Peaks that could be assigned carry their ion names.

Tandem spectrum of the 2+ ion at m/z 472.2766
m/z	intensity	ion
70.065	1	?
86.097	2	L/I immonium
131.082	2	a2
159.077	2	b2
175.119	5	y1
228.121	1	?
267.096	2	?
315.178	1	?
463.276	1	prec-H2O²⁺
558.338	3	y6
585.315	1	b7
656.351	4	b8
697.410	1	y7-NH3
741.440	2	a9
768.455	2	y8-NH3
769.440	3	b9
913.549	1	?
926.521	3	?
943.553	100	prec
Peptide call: SAARGAAALR
Confidence: 99%
Modifications: none; Calculated mass: 942.5359 Da; Intensity explained: 93%; Bonds covered: 5 of 9; Source protein: SRA stem-loop-interacting RNA-binding protein, mitochondrial (SLIRP, Q9GZT3); Residues: 4-13; Organism: Homo sapiens; Measured neutral mass: 942.539 Da; Stretches of unproven order: S1-A2, A3-R4, G5-A7

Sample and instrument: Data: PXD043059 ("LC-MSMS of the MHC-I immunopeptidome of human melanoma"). Taxonomy: Homo sapiens. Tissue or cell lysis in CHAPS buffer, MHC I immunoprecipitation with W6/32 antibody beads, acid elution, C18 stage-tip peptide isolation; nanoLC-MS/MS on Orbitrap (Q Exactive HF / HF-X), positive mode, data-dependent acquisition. Experimental condition: extract: MHC class I immunoprecipitated peptides. Data were acquired on peptides that had not been treated with a protease.